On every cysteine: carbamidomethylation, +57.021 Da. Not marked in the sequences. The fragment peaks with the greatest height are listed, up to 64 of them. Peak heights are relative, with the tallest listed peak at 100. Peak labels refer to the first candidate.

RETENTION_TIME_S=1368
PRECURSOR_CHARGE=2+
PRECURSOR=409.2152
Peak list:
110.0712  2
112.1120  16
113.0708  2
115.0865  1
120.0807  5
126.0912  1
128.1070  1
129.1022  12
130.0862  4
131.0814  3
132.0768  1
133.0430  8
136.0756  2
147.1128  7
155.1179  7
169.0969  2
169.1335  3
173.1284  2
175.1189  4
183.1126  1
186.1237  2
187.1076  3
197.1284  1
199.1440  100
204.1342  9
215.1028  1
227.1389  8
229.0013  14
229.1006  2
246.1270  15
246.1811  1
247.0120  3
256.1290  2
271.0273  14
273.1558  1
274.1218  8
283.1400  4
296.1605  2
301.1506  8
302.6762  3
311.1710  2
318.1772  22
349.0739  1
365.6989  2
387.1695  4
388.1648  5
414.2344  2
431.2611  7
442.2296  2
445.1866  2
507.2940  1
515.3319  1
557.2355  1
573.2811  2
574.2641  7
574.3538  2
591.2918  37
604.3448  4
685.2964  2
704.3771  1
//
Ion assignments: 147.1128 = y1, 204.1342 = y2, 318.1772 = y3, 431.2611 = y4, 591.2918 = y5, 704.3771 = y6, 227.1389 = b2, 387.1695 = b3, 129.1022 = y1-H2O, 130.0862 = y1-NH3, 186.1237 = y2-H2O, 187.1076 = y2-NH3, 301.1506 = y3-NH3, 414.2344 = y4-NH3, 574.2641 = y5-NH3, 199.1440 = a2, 246.1270 = IC-CO internal, 274.1218 = IC internal, 388.1648 = CIN internal, 445.1866 = CING internal, 133.0430 = imm C(cam)
Best match: [Delta:H(2)C(2)]-SICINGK
Probability correct: 80%
Measured neutral mass: 816.416 Da

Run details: Species sampled: Mus musculus. Recorded for this sample: material: blood plasma. Proteolysis: trypsin. Fragmentation used: HCD.